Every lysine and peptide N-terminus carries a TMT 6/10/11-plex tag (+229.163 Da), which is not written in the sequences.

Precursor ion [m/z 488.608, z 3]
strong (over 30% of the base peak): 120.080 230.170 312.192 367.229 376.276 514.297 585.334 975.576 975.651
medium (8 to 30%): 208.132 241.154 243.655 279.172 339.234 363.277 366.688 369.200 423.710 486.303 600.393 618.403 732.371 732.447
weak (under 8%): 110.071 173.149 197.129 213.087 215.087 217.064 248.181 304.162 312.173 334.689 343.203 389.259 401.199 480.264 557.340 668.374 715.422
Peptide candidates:
1) HFAM[Oxidation]NELK: 99%
Modified residues: oxidation on M4; Matched intensity: 62%; Neutral mass: 1462.802 Da; Order not fixed by the main ion series: E6-L7
Peak annotations:
m/z 110.071: imm(H)
m/z 120.080: imm(F)
m/z 230.170: whole tag
m/z 339.234: a1
m/z 366.688: b4^2
m/z 367.229: b1
m/z 376.276: y1
m/z 423.710: b5^2
m/z 486.303: a2
m/z 514.297: b2
m/z 557.340: a3
m/z 585.334: b3
m/z 600.393: y3-18
m/z 618.403: y3
m/z 668.374: b4-64
m/z 715.422: y4-17
m/z 732.371: b4
m/z 732.447: y4

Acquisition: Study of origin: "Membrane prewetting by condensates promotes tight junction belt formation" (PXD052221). The sample was obtained from Canis lupus familiaris. Experimental condition: strain: MDCK-II. The sample was digested using trypsin. MS/MS acquired on Orbitrap Fusion Lumos.